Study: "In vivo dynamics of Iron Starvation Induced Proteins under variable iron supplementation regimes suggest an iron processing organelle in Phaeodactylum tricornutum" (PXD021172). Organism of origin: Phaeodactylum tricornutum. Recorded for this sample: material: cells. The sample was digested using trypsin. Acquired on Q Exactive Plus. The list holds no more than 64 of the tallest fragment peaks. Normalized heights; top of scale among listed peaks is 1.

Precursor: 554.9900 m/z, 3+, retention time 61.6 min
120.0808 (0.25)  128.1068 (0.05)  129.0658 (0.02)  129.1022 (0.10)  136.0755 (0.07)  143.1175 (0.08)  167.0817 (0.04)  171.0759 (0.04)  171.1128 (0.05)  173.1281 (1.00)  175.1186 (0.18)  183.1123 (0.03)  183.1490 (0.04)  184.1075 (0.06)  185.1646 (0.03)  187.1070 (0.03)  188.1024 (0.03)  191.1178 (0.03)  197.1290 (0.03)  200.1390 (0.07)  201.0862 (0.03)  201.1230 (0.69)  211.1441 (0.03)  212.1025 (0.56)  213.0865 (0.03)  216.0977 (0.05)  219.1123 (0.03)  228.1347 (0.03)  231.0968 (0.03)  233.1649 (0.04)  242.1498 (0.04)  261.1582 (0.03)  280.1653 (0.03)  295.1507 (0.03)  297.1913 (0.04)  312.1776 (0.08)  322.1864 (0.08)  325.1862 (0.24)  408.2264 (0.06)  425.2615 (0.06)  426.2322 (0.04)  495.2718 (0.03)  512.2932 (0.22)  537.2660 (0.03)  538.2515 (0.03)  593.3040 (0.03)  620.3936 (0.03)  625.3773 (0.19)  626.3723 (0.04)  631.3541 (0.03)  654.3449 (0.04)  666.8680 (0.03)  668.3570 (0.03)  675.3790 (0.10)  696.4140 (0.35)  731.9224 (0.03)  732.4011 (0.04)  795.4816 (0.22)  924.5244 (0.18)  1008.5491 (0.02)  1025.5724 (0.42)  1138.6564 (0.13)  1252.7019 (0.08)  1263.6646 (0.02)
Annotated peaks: 175.1186 (y1) | 312.1776 (y2) | 425.2615 (y3) | 512.2932 (y4) | 625.3773 (y5) | 696.4140 (y6) | 795.4816 (y7) | 924.5244 (y8) | 1025.5724 (y9) | 1138.6564 (y10) | 1252.7019 (y11) | 675.3790 (y12^2) | 731.9224 (y13^2) | 201.1230 (b2) | 295.1507 (y2-NH3) | 495.2718 (y4-NH3) | 1008.5491 (y9-NH3) | 666.8680 (y12-NH3^2) | 183.1123 (b2-H2O) | 173.1281 (a2) | 143.1175 (VA-CO internal) | 171.1128 (VA internal) | 183.1490 (IP-CO internal) | 184.1075 (PN-CO internal) | 200.1390 (NI-CO internal) | 211.1441 (IP internal) | 212.1025 (PN internal) | 213.0865 (TE-H2O internal) | 228.1347 (NI internal) | 231.0968 (TE internal) | 325.1862 (IPN internal) | 426.2322 (PNIT internal) | 654.3449 (PNITEV internal)
Sequence: TVIPNITEVALSLHR (99%)
Share of listed intensity explained: 79%; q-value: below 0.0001; Protein match: Translation initiation factor IF2/IF5 domain-containing protein (PTTT1_LOCUS25227, A0A8J9S619); Protein's organism: Phaeodactylum tricornutum; Observed mass: 1661.948 Da